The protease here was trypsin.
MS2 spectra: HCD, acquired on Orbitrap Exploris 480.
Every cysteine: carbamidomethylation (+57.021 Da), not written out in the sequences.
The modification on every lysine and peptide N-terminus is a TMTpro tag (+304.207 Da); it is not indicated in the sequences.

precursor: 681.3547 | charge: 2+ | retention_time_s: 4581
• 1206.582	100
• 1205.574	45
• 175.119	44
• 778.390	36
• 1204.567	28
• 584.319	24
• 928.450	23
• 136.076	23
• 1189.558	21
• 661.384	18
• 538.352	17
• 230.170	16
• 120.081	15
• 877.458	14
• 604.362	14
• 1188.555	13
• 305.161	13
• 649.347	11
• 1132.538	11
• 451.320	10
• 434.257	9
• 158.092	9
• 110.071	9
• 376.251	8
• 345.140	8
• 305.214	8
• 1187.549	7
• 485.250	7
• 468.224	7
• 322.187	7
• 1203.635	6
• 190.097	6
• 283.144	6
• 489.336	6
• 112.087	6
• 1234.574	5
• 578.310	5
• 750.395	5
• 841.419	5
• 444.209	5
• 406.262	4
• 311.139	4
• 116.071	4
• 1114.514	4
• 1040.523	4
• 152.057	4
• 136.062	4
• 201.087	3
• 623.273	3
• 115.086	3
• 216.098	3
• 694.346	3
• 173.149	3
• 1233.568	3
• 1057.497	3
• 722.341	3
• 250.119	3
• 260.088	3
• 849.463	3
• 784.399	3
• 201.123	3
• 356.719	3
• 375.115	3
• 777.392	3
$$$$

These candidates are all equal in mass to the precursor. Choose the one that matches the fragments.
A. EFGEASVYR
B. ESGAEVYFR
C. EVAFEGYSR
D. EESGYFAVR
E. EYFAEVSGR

It's B: ESGAEVYFR. Matched b and y ions by option: 3 for A, 13 for B, 4 for C, 3 for D and 3 for E.

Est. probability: 99%
Fragment annotation: Imm-R-17 112.087 | Imm-F 120.081 | Imm-Y 136.076 | y1-17 158.092 | y1 175.119 | int. SGA 216.098 | y2-17 305.161 | intact tag 305.214 | y2 322.187 | int. SGAE 345.140 | a1 406.262 | b1 434.257 | y3-17 468.224 | y3 485.250 | b3 578.310 | y4 584.319 | b4 649.347 | a5 750.395 | b5 778.390 | y6 784.399 | y7 841.419 | a6 849.463 | b6 877.458 | y8 928.450 | b7 1040.523